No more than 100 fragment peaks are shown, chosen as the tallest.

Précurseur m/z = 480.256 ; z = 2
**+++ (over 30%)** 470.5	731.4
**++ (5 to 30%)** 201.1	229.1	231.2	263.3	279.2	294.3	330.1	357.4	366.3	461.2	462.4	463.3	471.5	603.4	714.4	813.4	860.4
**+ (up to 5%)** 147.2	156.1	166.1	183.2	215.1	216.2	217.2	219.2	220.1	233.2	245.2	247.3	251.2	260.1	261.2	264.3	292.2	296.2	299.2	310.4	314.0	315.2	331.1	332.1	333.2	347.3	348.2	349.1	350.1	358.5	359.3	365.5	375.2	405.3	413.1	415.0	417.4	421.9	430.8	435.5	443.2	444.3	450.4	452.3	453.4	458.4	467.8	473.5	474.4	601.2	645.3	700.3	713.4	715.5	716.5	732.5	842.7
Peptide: VEQEDVLK
Confidence: confident, 99%
Theoretical neutral mass: 958.4971 Da
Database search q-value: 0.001
Annotation:
147.2: y(1)+
201.1: a(2)+
229.1: b(2)+
260.1: y(2)+
359.3: y(3)+
366.3: y(6)++
430.8: y(7)++
474.4: y(4)+
601.2: b(5)+
603.4: y(5)+
700.3: b(6)+
713.4: y(6)-H2O+
714.4: y(6)-NH3+
715.5: y(6)-NH3+ M+1
731.4: y(6)+
732.5: y(6)+ M+1
813.4: b(7)+
860.4: y(7)+

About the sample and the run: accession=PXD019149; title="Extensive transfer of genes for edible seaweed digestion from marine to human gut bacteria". Derived from Bacteroides thetaiotaomicron. Recorded for this sample: strain: 3731. The protease used was trypsin. The peptides were measured on LTQ Orbitrap Classic. Fragment masses are of low resolution, good to about 0.5 m/z.